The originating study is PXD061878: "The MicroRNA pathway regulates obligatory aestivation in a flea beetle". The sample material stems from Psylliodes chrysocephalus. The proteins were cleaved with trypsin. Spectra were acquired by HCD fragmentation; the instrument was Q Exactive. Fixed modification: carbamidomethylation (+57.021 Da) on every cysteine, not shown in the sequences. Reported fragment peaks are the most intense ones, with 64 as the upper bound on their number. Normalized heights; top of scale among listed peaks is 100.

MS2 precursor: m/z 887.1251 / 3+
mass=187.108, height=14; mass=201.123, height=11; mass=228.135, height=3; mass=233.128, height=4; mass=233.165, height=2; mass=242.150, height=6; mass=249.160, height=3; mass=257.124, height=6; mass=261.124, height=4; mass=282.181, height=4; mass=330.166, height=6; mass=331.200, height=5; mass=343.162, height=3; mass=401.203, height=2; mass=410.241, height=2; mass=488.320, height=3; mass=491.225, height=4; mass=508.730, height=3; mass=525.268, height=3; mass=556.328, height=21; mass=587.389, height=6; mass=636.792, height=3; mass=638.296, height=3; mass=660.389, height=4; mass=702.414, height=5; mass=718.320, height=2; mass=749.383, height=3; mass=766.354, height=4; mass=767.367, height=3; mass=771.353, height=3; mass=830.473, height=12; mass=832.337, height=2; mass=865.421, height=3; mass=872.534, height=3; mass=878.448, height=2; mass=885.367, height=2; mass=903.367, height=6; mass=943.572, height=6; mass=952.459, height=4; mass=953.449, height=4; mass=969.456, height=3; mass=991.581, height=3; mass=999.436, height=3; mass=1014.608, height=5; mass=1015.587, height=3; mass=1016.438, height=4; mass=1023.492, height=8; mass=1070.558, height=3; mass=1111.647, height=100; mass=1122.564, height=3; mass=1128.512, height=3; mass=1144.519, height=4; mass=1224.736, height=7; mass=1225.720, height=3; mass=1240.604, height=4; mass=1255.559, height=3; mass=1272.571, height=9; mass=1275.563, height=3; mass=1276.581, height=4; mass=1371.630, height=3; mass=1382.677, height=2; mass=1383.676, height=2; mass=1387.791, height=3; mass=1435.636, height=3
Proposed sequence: SLEADDNSALQQYIPALQDVTLVR, 99%
Mods: none; Calculated monoisotopic mass: 2658.3501 Da; Precursor error: +1.3 ppm; Cleavages seen: 14 of 23; Protein match: Eukaryotic translation initiation factor 3 subunit A (PSYICH_LOCUS3804, A0A9P0CN51); Taxon: Psylliodes chrysocephalus; Residues whose order the peaks leave open: S1-L2, D5-S8, L10-Q11, A16-L17, T21-R24
Interpreted peaks:
488.320	y4
587.389	y5
702.414	y6
830.473	y7
1014.608	y9
1111.647	y10
556.328	y10^2
1224.736	y11
1387.791	y12
201.123	b2
330.166	b3
401.203	b4
832.337	b8
903.367	b9
1144.519	b11
1272.571	b12
1435.636	b13
885.367	b9-H2O
999.436	b10-NH3
1255.559	b12-NH3
242.150	internal LQ
257.124	internal QQ
282.181	internal IPA
343.162	internal QDV
410.241	internal PALQ
525.268	internal PALQD